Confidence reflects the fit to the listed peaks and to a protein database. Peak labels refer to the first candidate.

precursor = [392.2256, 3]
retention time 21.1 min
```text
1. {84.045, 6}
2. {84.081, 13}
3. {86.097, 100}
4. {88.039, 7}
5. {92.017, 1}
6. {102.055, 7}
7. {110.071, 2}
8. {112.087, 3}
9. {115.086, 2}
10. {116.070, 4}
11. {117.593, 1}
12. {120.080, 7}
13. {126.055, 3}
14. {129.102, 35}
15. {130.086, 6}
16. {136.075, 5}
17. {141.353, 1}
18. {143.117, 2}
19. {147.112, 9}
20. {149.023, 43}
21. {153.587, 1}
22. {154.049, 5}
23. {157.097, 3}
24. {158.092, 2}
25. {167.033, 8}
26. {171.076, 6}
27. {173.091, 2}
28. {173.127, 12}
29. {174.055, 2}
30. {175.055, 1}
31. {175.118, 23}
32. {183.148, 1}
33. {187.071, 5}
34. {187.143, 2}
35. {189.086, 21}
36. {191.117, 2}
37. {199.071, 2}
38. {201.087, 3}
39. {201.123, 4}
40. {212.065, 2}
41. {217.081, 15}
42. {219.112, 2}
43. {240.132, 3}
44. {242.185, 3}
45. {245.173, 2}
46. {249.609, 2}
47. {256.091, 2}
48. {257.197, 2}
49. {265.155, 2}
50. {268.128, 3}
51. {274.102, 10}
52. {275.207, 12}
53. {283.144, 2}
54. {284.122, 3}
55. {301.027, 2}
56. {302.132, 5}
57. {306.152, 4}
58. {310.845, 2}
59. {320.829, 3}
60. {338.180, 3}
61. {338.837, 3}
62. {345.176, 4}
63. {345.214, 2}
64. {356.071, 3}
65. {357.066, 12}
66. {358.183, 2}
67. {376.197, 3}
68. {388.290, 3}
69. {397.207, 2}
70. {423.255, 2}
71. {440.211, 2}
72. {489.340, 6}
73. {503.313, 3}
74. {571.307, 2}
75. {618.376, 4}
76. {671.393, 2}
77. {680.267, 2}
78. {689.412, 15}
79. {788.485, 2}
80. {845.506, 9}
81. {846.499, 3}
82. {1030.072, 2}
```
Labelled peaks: imm(L/I) at 86.10; y1-H2O at 129.10; y6 at 689.41; imm(K-NH3) at 84.08; a2 at 173.13; y2 at 275.21; SEG internal at 274.10; y8 at 845.51; y1 at 147.11; imm(E) at 102.06; imm(E-H2O) at 84.05; y1-NH3 at 130.09; y4 at 489.34; AET internal at 302.13; b2 at 201.12; y5 at 618.38; y3 at 388.29; AET-H2O internal at 284.12; y6++ at 345.21; y7 at 788.49; SEG-H2O internal at 256.09; y2-H2O at 257.20; y4++ at 245.17; y8++ at 423.26
First choice: ISEGVAETIKK
Confidence in the match: 99%
Modified residues: none
Chemical formula: C51H91N13O18
Calculated monoisotopic mass: 1173.6605 Da
Share of listed intensity explained: 51%
Bonds covered: 9 of 10
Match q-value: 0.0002
Taxon: Nitrospira moscoviensis

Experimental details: The biological source of the sample is Nitrospira moscoviensis. Sample details: run type: fraction series; strain: M-1; genome: NZ_CP011801.1; material: cells; medium: NOB mineral salts medium with nitrite; setting: membrane bioreactor, steady state; extract: soluble protein fraction, high pH reversed-phase fractionated; fraction: high pH fraction 2. Proteolysis was carried out with trypsin. Run on Q Exactive.